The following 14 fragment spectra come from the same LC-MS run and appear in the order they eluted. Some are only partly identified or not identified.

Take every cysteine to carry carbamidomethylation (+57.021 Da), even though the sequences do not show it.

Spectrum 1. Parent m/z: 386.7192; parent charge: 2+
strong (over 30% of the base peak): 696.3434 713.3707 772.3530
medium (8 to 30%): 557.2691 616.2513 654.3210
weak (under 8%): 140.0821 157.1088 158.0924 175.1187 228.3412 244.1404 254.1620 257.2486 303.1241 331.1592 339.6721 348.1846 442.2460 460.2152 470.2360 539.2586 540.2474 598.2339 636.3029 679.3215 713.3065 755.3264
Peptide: NAAAGVAAK
Reliability: 0.45
Peaks accounted for:
ion	m/z
a2	158.0924

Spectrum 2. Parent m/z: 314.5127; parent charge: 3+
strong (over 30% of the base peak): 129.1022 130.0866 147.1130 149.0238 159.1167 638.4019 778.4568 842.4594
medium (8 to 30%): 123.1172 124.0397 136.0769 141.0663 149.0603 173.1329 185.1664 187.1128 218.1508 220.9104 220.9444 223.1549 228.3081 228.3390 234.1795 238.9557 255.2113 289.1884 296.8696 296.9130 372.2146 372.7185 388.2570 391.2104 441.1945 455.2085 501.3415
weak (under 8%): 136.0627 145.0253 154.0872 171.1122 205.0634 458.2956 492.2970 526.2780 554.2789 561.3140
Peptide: VGM[+15.9949]HIVAAK
Reliability: 0.99
Calculated monoisotopic mass: 940.5164 Da
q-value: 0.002
Protein: Elongation factor Ts (tsf, A0AAX2J2T0)
Species: Kingella kingae
Peaks accounted for:
ion	m/z
y1	147.1130
y2	218.1508
y3	289.1884
y4	388.2570
y5	501.3415
y6	638.4019
y8	842.4594
b4	441.1945
b5	554.2789
y1-NH3	130.0866
y8-CH4SO	778.4568
a2	129.1022
int. VA	171.1122
int. GM[+15.9949]	205.0634
int. GM[+15.9949]HI	455.2085

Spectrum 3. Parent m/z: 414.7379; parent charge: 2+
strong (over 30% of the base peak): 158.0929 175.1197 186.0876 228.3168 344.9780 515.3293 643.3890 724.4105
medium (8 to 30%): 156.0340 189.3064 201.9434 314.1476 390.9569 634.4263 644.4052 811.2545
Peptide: NAQVGAIR
Reliability: 0.55
Peaks accounted for:
ion	m/z
y1	175.1197
y5	515.3293
y6	643.3890
b2	186.0876
b3	314.1476
a2	158.0929

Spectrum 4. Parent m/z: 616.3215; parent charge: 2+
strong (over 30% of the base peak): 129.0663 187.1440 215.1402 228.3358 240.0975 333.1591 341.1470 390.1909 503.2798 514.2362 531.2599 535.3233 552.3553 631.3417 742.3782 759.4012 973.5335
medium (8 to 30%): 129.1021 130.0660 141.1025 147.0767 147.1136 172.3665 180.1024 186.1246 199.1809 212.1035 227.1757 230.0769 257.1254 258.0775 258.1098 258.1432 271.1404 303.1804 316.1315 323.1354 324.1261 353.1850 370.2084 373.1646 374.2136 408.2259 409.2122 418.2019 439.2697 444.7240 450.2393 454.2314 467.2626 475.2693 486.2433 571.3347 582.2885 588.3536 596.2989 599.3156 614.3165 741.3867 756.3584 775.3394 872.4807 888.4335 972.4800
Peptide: EQTLQQINEK isolated at M+1
Reliability: 0.99
Calculated monoisotopic mass: 1229.6252 Da
Protein: Uncharacterized protein (NCTC10529_01597, A0AAX2J5V4)
Species: Kingella kingae
Peaks accounted for:
ion	m/z
y1	147.1136
y3	390.1909
y4	503.2798
y5	631.3417
y6	759.4012
y7	872.4807
y8	973.5335
b2	258.1098
y1-H2O	129.1021
y2-H2O	258.1432
y3-NH3	373.1646
y5-NH3	614.3165
y6-H2O	741.3867
y6-NH3	742.3782
b2-H2O	240.0975
b3-H2O	341.1470
b4-H2O	454.2314
b5-H2O	582.2885
int. LQQ	370.2084

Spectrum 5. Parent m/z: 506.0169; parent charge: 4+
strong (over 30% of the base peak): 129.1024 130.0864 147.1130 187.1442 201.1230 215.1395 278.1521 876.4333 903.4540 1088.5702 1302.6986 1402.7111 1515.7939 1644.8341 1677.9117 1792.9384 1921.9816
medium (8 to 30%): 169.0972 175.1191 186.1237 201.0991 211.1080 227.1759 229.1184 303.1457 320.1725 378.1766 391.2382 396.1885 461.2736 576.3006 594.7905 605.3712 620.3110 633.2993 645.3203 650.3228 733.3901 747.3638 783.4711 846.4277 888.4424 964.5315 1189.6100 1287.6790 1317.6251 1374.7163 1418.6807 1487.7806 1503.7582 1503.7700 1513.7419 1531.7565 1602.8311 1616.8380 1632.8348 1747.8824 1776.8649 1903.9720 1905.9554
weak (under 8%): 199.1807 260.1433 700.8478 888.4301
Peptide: VEDGKTLIMKGVGNDAGSVK isolated at M+3
Reliability: 0.90
Calculated monoisotopic mass: 2017.0514 Da
Protein: PilA1 (pilA1, B6SE73)
Species: Kingella kingae
Peaks accounted for:
ion	m/z
y1	147.1130
y5	461.2736
y6	576.3006
y8	747.3638
y9	846.4277
y10	903.4540
b2	229.1184
y1-H2O	129.1024
y1-NH3	130.0864
b2-H2O	211.1080
a2	201.1230

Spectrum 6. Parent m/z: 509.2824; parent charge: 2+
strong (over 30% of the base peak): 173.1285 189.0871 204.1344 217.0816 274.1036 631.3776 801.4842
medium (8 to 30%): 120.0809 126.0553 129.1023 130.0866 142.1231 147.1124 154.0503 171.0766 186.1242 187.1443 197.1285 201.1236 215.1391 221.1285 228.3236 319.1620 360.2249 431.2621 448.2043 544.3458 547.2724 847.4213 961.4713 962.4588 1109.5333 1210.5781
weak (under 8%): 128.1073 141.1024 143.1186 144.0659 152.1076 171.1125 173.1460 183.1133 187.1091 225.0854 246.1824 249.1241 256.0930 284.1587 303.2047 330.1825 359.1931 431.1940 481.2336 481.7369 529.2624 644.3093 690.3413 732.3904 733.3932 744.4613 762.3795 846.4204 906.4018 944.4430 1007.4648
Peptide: SEGLSLAGGVK
Reliability: 0.99
Calculated monoisotopic mass: 1016.5502 Da
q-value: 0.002
Protein: PilA1 (pilA1, D4P8A2)
Species: Kingella kingae
Peaks accounted for:
ion	m/z
y1	147.1124
y2	246.1824
y3	303.2047
y4	360.2249
y5	431.2621
y6	544.3458
y7	631.3776
y8	744.4613
y9	801.4842
b2	217.0816
b3	274.1036
y1-H2O	129.1023
y1-NH3	130.0866
b3-H2O	256.0930
a2	189.0871
int. GL-CO	143.1186
int. GL	171.1125
int. LS-CO	173.1285
int. LS-H2O	183.1133
int. LS	201.1236

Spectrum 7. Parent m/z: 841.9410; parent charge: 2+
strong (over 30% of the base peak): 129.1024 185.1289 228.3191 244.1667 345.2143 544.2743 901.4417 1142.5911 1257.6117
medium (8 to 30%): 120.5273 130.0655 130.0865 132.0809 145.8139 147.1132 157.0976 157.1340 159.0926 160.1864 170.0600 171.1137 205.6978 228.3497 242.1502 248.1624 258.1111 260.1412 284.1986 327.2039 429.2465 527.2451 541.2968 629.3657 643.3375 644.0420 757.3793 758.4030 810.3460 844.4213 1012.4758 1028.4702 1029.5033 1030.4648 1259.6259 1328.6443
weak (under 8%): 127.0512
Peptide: LAVAADLQGSNVN[+0.9840]GQPK
Reliability: 0.98
Calculated monoisotopic mass: 1681.8635 Da
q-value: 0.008
Protein: Hemoglobin-haptoglobin-utilization protein (NCTC10529_01094, A0AAX2J343)
Species: Kingella kingae
Peaks accounted for:
ion	m/z
y1	147.1132
y2	244.1667
y4	429.2465
y5	544.2743
y6	643.3375
y7	757.3793
y8	844.4213
y9	901.4417
y10	1029.5033
y11	1142.5911
y12	1257.6117
y13	1328.6443
b2	185.1289
b3	284.1986
b6	541.2968
y1-H2O	129.1024
y1-NH3	130.0865
y5-NH3	527.2451
y10-NH3	1012.4758
a2	157.1340
int. AV	171.1137
int. LQ	242.1502
int. AAD	258.1111

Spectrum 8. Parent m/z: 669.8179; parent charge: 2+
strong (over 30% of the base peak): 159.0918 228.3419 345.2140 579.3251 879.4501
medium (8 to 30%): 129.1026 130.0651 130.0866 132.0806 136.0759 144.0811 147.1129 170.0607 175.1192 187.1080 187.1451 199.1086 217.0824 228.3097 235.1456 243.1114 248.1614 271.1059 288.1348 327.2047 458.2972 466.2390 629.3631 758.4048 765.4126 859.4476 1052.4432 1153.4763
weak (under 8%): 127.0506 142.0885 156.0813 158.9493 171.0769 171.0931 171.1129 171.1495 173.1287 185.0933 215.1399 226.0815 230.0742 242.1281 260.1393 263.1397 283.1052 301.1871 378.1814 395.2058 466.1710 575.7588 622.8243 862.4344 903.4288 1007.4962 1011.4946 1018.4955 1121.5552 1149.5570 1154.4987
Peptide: TDNQNWIAGYR isolated at M+1
Reliability: 0.99
Calculated monoisotopic mass: 1336.6160 Da
Protein: Colicin I receptor (cirA, A0AAX2J524)
Species: Kingella kingae
Peaks accounted for:
ion	m/z
y1	175.1192
y3	395.2058
y4	466.2390
y5	579.3251
y6	765.4126
y7	879.4501
y8	1007.4962
y9	1121.5552
b2	217.0824
y3-NH3	378.1814
y7-NH3	862.4344
imm. Y	136.0759
imm. W	159.0918

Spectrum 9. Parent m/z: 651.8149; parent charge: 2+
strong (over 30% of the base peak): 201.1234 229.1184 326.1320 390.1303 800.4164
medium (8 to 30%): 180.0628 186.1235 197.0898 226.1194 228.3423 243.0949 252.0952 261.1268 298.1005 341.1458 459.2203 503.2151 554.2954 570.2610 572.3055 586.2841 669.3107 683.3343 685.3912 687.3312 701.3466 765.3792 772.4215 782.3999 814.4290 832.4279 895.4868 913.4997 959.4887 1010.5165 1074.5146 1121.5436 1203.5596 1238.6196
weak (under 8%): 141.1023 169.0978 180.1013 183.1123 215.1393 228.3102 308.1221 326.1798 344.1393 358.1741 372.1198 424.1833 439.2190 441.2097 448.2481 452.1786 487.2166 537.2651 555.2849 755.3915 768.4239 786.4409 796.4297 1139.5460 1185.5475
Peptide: VEDWIHAYRN
Reliability: 0.50
Peaks accounted for:
ion	m/z
y7	959.4887
y8	1074.5146
y9	1203.5596
b2	229.1184
y9-H2O	1185.5475
b3-H2O	326.1320
a2	201.1234

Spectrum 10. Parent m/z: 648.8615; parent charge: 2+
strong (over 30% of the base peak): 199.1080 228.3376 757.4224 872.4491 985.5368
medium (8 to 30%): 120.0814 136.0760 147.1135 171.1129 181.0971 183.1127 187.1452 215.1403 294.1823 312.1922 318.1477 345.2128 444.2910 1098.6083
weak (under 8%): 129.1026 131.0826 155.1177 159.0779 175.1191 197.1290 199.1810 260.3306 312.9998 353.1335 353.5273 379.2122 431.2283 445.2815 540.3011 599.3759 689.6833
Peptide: PTIIDPTDAVVR
Reliability: 0.99
Calculated monoisotopic mass: 1295.7085 Da
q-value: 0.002
Protein: L-threonine 3-dehydrogenase (tdh, A0AAX2J7B6)
Species: Kingella kingae
Peaks accounted for:
ion	m/z
y1	175.1191
y4	444.2910
y7	757.4224
y7^2	379.2122
y8	872.4491
y9	985.5368
y10	1098.6083
b2	199.1080
b3	312.1922
b5	540.3011
b2-H2O	181.0971
b3-H2O	294.1823
a2	171.1129
int. TI-CO	187.1452
int. TI-H2O	197.1290
int. TI	215.1403

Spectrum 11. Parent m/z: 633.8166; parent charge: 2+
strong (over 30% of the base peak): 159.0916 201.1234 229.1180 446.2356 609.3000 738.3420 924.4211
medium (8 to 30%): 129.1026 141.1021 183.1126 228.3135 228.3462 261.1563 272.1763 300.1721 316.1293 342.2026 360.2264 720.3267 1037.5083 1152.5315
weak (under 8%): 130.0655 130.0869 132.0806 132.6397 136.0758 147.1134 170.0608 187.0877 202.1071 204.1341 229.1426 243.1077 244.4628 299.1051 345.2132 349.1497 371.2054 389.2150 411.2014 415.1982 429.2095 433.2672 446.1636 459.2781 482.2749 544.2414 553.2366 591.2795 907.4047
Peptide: LDIWEYGQGGK isolated at M+1
Reliability: 0.90
Calculated monoisotopic mass: 1264.6088 Da
Peaks accounted for:
ion	m/z
y1	147.1134
y2	204.1341
y3	261.1563
y4	389.2150
y5	446.2356
y6	609.3000
y7	738.3420
y8	924.4211
y9	1037.5083
y10	1152.5315
b2	229.1180
b3	342.2026
y1-H2O	129.1026
y1-NH3	130.0869
y4-H2O	371.2054
y5-NH3	429.2095
y7-H2O	720.3267
a2	201.1234
int. GQG	243.1077
int. IW-CO	272.1763
int. IW	300.1721
int. WE	316.1293
int. YGQ	349.1497
int. DIW	415.1982
int. DIWE	544.2414
imm. Y	136.0758
imm. W	159.0916

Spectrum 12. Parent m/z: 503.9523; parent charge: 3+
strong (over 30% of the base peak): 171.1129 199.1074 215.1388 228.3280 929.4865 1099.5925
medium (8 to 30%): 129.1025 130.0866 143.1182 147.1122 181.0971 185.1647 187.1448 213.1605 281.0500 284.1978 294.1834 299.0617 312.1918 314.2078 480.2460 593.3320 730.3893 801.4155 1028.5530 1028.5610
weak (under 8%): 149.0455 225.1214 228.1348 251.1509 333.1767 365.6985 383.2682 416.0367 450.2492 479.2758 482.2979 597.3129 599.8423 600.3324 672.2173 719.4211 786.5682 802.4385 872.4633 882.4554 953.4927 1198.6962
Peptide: PTLVAVGAAHLFGEK
Reliability: 0.99
Calculated monoisotopic mass: 1508.8351 Da
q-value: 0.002
Protein: TraB family (NCTC10529_00785, A0AAX2J2S2)
Species: Kingella kingae
Peaks accounted for:
ion	m/z
y1	147.1122
y3	333.1767
y4	480.2460
y5	593.3320
y6	730.3893
y6^2	365.6985
y8	872.4633
y9	929.4865
y10	1028.5530
y11	1099.5925
b2	199.1074
b3	312.1918
b5	482.2979
y1-H2O	129.1025
y1-NH3	130.0866
b2-H2O	181.0971
b3-H2O	294.1834
a2	171.1129
a3	284.1978
int. LV-CO	185.1647
int. TL-CO	187.1448
int. LV	213.1605
int. TL	215.1388
int. AVG	228.1348
int. HL	251.1509
int. TLV	314.2078
int. LVAV	383.2682

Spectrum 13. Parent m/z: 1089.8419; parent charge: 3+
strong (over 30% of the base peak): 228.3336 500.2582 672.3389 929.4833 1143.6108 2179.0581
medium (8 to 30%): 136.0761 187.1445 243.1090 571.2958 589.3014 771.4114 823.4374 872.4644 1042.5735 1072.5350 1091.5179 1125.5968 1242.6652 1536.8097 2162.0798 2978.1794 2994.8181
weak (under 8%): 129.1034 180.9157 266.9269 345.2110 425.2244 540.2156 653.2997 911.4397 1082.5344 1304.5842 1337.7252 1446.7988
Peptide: AGTYMIDTAYVDSETYN[+0.9840]QVTLGTVTAPNNR isolated at M+1
Reliability: 0.70
Not ruled out: AGTYMIDTAYVDSETYNQ[+0.9840]VTLGTVTAPNNR isolated at M+1 0.15
Protein: ACP-like domain-containing protein (NCTC10529_00463, A0AAX2J155)
Species: Kingella kingae
Peaks accounted for, assuming the first:
ion	m/z
y4	500.2582
y5	571.2958
y6	672.3389
y7	771.4114
y8	872.4644
y9	929.4833
y10	1042.5735
y11	1143.6108
y12	1242.6652
y11-H2O	1125.5968
imm. Y	136.0761

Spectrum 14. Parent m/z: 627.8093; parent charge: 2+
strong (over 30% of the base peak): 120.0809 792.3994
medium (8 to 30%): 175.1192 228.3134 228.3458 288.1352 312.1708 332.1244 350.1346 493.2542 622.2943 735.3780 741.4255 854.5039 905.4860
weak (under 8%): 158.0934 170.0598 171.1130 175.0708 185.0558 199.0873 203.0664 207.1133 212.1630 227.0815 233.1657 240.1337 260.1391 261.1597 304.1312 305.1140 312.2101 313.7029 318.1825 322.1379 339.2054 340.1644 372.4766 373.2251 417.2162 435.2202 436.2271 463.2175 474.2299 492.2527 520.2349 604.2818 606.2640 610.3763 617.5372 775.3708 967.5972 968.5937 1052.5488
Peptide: N[+0.9840]SFIGLEGGFGR
Reliability: 0.98
Calculated monoisotopic mass: 1253.6041 Da
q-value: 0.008
Protein: Porin (porB_2, A0AAX2J0L4)
Species: Kingella kingae
Peaks accounted for:
ion	m/z
y1	175.1192
y4	436.2271
y5	493.2542
y6	622.2943
y7	735.3780
y8	792.3994
y9	905.4860
y10	1052.5488
b2	203.0664
b3	350.1346
b4	463.2175
b5	520.2349
y1-NH3	158.0934
y6-H2O	604.2818
y8-NH3	775.3708
b2-H2O	185.0558
b3-H2O	332.1244
a2	175.0708
a3	322.1379
a4	435.2202
int. IG	171.1130
int. FI-CO	233.1657
int. FI	261.1597
int. FIG	318.1825
imm. F	120.0809

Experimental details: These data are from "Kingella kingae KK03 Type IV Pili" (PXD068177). The sample was obtained from Kingella kingae PYKK081. Proteomic identification of proteins in purified type IV pili from wild-type Kingella kingae strain KK03, used to find the minor pilins that make up the pilus. A single pilus preparation was analysed; the rest of the study used genetics, adherence, motility and transformation assays. Pili sheared from plate-grown bacteria, ultracentrifuged and ammonium sulfate precipitated; PreOmics iST in-solution LysC/trypsin digestion; nano UPLC on Orbitrap Exploris 480, data-dependent acquisition; MaxQuant search. The protein sample was treated with trypsin for digestion. Acquisition instrument: Orbitrap Exploris 480.